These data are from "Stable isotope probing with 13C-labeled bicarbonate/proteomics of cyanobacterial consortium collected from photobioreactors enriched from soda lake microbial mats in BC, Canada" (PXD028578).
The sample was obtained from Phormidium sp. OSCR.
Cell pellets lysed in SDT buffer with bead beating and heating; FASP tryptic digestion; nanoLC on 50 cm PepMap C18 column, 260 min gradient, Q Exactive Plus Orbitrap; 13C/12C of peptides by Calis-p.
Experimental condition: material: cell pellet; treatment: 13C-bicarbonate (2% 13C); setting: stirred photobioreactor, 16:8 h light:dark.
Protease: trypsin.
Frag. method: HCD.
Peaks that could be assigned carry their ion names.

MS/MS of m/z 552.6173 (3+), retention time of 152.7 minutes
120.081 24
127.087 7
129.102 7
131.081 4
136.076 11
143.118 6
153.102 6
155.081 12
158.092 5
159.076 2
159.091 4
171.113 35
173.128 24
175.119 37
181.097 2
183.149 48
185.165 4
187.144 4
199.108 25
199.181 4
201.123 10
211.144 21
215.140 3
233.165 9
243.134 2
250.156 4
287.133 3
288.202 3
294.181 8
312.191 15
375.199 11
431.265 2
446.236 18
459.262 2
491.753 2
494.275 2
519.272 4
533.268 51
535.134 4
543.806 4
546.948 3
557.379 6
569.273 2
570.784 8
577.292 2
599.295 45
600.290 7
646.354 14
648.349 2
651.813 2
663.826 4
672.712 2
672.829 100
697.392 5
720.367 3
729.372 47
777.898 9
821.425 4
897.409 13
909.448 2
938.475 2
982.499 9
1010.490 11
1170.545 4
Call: unassigned
Neutral mass: 1654.830 Da